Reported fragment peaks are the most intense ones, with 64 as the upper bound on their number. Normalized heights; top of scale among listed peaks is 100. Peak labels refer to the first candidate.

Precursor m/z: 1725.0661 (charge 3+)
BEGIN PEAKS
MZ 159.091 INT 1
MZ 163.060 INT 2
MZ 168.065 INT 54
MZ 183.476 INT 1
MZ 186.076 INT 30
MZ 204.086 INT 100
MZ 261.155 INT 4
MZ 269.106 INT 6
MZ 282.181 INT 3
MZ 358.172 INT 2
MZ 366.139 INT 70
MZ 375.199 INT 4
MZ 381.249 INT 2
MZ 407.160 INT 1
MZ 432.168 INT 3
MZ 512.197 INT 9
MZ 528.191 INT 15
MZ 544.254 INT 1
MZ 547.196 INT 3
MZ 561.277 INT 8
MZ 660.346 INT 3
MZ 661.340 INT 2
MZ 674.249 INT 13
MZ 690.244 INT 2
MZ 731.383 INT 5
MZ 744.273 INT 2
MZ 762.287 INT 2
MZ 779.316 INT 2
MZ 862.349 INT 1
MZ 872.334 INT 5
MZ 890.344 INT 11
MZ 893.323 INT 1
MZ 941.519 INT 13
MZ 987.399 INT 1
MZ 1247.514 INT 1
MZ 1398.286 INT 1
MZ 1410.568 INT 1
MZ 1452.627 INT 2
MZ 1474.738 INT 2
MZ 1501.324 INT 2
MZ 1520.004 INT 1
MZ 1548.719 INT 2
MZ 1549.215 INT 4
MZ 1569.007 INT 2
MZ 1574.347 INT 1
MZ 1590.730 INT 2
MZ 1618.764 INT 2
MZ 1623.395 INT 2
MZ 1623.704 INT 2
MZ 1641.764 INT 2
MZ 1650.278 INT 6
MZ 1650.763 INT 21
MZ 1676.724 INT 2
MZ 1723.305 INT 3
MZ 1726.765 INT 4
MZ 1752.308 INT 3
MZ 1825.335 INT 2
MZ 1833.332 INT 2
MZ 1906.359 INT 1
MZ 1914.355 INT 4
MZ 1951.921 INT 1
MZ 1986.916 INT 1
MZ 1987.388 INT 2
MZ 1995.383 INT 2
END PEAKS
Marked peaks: none
Suggested sequence: not identified

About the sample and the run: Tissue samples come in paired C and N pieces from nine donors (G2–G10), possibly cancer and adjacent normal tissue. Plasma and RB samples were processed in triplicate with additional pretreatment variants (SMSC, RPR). The peptides come from proteins digested with trypsin. Fragmentation type: HCD.